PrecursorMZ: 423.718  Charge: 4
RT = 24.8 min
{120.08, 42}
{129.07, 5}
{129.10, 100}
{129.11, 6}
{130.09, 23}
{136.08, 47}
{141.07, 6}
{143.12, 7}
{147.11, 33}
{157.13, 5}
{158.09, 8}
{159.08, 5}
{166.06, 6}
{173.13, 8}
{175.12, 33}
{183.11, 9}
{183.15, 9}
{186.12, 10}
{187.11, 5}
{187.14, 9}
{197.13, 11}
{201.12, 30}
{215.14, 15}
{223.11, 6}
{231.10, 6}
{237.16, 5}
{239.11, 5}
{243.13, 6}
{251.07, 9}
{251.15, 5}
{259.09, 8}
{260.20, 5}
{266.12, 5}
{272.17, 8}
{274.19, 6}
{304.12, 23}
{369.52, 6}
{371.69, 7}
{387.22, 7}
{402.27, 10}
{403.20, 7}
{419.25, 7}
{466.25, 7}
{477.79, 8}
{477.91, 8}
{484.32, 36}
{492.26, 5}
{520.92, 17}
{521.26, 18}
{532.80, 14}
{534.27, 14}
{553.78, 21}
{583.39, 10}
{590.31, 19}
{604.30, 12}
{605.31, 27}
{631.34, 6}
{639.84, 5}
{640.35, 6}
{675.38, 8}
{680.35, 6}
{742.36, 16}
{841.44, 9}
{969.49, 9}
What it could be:
* IEELTHQVHADMLR (confidence 0.99)
PTMs: none | Calculated monoisotopic mass: 1690.8461 Da | Bond coverage: 9 of 13 | Precursor neutral mass: 1690.843 Da
What each peak is:
immonium R: 129.11
y1-NH3+: 158.09
y1+: 175.12
a2+: 215.14
b2+: 243.13
y9+++: 369.52
y6++: 371.69
y10+++: 403.20
y4+: 534.27
y9++: 553.78
y10++: 604.30
y5+: 605.31
y6+: 742.36
y7+: 841.44
y8+: 969.49

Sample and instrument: organism=Pocillopora acuta. Pools of 10 larvae extracted with TFA and neutralised with Tris, reduced (TCEP), alkylated (chloroacetamide), trypsin-digested and C18-desalted. NanoLC on CSH C18 with a 45 min gradient, Q Exactive HF, positive ESI, Top20 DDA. Digestion enzyme: trypsin. Fragmentation was carried out by HCD, with Q Exactive HF as the instrument.